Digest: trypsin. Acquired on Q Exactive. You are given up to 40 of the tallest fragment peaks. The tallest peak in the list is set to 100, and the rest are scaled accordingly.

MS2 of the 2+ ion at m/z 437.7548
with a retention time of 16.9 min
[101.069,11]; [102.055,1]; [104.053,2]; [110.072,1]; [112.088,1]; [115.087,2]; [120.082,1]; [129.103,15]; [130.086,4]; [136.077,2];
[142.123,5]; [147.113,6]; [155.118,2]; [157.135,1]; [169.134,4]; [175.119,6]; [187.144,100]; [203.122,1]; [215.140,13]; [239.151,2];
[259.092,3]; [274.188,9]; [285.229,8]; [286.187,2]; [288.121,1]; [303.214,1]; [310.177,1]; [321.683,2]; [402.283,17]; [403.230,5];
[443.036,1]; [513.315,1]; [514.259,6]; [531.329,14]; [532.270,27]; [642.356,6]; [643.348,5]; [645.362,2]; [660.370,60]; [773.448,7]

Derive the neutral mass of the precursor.
Using (m/z − 1.00728) × 2, the mass is 873.495 Da.

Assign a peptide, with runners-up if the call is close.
{"TLEEVRK": 0.98}

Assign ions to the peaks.
102.055: imm E
112.088: imm R-NH3
129.103: y1-H2O
130.086: y1-NH3
147.113: y1
187.144: a2
215.140: b2
259.092: internal EE
286.187: y2-NH3
303.214: y2
321.683: y5-H2O 2+
402.283: y3
513.315: y4-H2O
531.329: y4
642.356: y5-H2O
643.348: y5-NH3
660.370: y5
773.448: y6